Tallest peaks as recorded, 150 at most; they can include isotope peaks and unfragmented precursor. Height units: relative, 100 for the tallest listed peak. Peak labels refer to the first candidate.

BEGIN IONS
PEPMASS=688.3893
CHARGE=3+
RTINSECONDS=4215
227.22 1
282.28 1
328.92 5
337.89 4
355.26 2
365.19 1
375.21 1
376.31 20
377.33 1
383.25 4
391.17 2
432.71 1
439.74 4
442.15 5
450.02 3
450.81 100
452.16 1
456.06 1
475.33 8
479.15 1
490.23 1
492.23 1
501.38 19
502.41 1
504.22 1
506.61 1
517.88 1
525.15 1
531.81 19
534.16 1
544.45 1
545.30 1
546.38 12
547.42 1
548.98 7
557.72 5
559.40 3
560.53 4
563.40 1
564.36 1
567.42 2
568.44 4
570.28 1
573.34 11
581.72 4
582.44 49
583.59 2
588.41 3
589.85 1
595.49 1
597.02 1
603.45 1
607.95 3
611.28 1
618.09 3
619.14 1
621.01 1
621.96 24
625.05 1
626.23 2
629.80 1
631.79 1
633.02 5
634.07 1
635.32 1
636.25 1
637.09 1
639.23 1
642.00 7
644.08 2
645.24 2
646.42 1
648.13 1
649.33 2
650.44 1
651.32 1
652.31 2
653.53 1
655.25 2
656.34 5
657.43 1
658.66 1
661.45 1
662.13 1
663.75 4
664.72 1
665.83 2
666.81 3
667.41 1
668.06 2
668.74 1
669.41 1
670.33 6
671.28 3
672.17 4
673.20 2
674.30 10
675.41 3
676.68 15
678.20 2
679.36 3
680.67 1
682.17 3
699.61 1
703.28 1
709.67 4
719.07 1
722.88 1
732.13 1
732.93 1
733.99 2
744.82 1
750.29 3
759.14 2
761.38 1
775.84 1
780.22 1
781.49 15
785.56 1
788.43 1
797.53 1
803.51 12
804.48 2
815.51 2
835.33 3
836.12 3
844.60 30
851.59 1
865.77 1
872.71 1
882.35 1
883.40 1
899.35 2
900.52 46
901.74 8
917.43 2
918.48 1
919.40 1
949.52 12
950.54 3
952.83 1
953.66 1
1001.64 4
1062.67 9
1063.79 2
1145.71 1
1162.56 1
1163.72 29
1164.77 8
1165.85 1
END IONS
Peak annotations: 376.31: y1, 546.38: y2, 674.30: y3, 337.89: y3^2+, 803.51: y4, 900.52: y5, 450.81: y5^2+, 1001.64: y6, 501.38: y6^2+, 642.00: y9^2+, 781.49: b4, 949.52: b6, 475.33: b6^2+, 1062.67: b7, 531.81: b7^2+, 1163.72: b8, 582.44: b8^2+, 844.60: b12^2+, 573.34: b8-H2O^2+, 621.96: b9-H2O^2+, 377.33: y1 13C, 547.42: y2 13C, 675.41: y3 13C, 804.48: y4 13C, 950.54: b6 13C, 1063.79: b7 13C, 1164.77: b8 13C
Interpretation: [TMT6plex]-PYQYPALTPEQK[Acetyl]K[TMT6plex]
Confidence: almost certain, 99%
Chemical formula: C91[13C]8H153N19[15N]2O26; Calculated mass: 2062.1505 Da; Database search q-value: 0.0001; Protein match: Fructose-bisphosphate aldolase A (ALDOA, P04075); Protein positions: 2-14; Organism: Homo sapiens; Order not shown by the fragments: P1-Y4, P5-A6

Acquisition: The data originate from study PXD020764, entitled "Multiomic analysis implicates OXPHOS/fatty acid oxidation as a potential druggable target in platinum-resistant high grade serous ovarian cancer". Origin (species): Homo sapiens. Conditions of this sample: material: cells; health: high grade serous ovarian cancer; extract: acetyl-lysine peptide enrichment (acetylome); multiplexed conditions: cell line pairs (platinum-sensitive and resistant), carboplatin 8 h, 24 h or vehicle, plus bridge channel. Digest: trypsin. The measurements used Orbitrap Fusion as the mass spectrometer and CID for fragmentation. Fragments were measured at unit resolution, so match them within 0.5 m/z.